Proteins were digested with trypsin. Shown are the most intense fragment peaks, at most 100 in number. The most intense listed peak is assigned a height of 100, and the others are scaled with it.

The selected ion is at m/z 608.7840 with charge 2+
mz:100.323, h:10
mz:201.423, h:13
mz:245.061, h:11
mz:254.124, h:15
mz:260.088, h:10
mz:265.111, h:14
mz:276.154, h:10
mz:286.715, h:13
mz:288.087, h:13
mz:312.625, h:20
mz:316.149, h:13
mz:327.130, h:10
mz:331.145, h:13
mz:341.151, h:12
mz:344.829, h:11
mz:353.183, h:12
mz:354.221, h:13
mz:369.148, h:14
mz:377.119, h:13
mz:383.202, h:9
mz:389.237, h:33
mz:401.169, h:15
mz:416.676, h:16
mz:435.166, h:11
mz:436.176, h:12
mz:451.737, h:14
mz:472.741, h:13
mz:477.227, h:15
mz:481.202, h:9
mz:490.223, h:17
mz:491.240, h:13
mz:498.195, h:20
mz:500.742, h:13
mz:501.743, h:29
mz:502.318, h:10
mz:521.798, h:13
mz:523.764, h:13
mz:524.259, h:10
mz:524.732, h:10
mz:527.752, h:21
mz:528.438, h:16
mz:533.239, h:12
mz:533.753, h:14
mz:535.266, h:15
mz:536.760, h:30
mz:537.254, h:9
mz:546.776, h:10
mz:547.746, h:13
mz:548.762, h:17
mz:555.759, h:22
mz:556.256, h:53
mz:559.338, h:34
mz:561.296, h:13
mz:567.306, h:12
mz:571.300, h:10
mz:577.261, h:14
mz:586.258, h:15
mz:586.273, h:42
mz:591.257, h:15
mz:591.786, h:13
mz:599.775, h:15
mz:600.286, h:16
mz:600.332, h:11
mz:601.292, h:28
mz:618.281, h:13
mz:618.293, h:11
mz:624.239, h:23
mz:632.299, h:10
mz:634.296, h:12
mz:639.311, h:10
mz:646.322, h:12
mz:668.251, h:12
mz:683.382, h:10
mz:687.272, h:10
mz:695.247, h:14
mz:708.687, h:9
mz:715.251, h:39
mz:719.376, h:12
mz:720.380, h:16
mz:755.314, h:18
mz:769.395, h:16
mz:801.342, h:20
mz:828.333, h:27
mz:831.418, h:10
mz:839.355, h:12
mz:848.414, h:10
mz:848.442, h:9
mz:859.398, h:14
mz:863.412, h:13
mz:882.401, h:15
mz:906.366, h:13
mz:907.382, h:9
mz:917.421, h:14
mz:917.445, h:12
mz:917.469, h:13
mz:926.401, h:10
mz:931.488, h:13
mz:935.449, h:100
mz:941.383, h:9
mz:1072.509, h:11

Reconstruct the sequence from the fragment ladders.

The neutral mass of the precursor (m/z 608.7840, 2+) is 1215.553 Da.

From the C-terminus, the y series, with water plus one proton (19.018) as its origin:
y2 276.154: +257.136 = a gap, perhaps A + W, or E + K, or R + T
y3 389.237: +113.083 = L/I
y4 502.318: +113.081 = L/I
y5 559.338: +57.020 = G
y6 719.376: +160.038 = C(+57.02)
y7 848.414: +129.038 = E
y8 935.449: +87.035 = S
y9 1072.509: +137.060 = H
Delta mass, final y ion to intact peptide (MH+): 144.05 = S with the terminal +57.02

b ladder, starting at 1.007 for a proton, read from the N-terminus:
b? 369.148: +368.141 = an unassigned stretch
b? 498.195: +129.047 = E
b? 715.251: +217.056 = a gap, perhaps C(+57.02) + G
b? 828.333: +113.082 = L/I
The gap from the last b ion to the whole peptide (MH+, less water) is 370.22, which corresponds to an unassigned stretch

The steps fix (cam)-SHSEC(cam)GLL[257.136 Da], where a mass stands for residues that they leave open. Any L could be I.

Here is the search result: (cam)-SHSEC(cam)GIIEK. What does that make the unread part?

Gap 257.136 -> EK (257.138)
Total: 1215.555 Da calculated, 1215.553 Da from the precursor.

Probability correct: 90%
Fragment assignments:
| m/z | ion |
|---|---|
| 935.449 | y8 |
| 715.251 | b6 |
| 559.338 | y5 |
| 389.237 | y3 |
| 536.760 | y9++ |
| 828.333 | b7 |
| 527.752 | y9-H2O++ |
| 498.195 | b4 |
| 599.775 | prec-H2O++ |
| 254.124 | a2 |
| 369.148 | b3 |
| 331.145 | internal C(cam)GI |
| 719.376 | y6 |
| 341.151 | a3 |
| 917.445 | y8-H2O |
| 1072.509 | y9 |
| 848.414 | y7 |
| 502.318 | y4 |
| 276.154 | y2 |